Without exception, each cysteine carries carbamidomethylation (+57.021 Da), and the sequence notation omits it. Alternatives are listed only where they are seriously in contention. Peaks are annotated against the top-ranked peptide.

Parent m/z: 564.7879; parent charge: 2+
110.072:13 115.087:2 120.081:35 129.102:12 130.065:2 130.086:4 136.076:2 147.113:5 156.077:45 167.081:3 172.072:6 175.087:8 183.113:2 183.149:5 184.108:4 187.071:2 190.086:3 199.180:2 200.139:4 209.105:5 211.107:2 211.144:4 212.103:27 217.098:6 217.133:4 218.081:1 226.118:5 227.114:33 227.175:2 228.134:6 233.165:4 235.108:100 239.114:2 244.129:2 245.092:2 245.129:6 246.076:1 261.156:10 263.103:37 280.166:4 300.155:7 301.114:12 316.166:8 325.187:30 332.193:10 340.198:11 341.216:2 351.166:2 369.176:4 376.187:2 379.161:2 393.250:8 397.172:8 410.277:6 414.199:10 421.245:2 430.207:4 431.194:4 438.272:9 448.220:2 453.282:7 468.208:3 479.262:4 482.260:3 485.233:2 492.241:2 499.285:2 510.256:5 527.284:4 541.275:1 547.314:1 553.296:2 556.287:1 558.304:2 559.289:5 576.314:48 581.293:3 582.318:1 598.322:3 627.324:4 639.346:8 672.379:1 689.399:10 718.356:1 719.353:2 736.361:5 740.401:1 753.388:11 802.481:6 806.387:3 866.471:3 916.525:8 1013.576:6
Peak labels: y1 +H = 156.077 | y2 +A = 227.114 | y3 +L = 340.198 | y4 +L = 453.282 | y6 +GE = 639.346 | y7 +N = 753.388 | y8 +I = 866.471 | b2 +DF = 263.103 | b3 +I = 376.187 | y2-H2O = 209.105 | y7-NH3 = 736.361 | b2-H2O = 245.092 | a2 = 235.108 | NG internal = 172.072 | GE internal = 187.071 | LL-CO internal = 199.180 | IN-CO internal = 200.139 | LL internal = 227.175 | IN internal = 228.134 | GEL internal = 300.155 | NGE internal = 301.114 | INGE internal = 414.199 | Imm-H = 110.072 | Imm-F = 120.081
Hits:
1. DFINGELLAH | 0.99
Theoretical neutral mass: 1127.5611 Da; Precursor mass error: +0.1 ppm; Backbone bonds with an ion: 7 of 9; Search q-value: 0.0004; Termini: one end was not made by the enzyme; Residues whose order the peaks leave open: D1-F2, G5-E6

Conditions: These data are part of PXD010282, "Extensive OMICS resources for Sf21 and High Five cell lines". Species in the dataset: Spodoptera frugiperda and Trichoplusia ni. The peptides come from proteins digested with trypsin. The peak lists were processed by MaxQuant, which moves fragments of known charge to their 1+ m/z.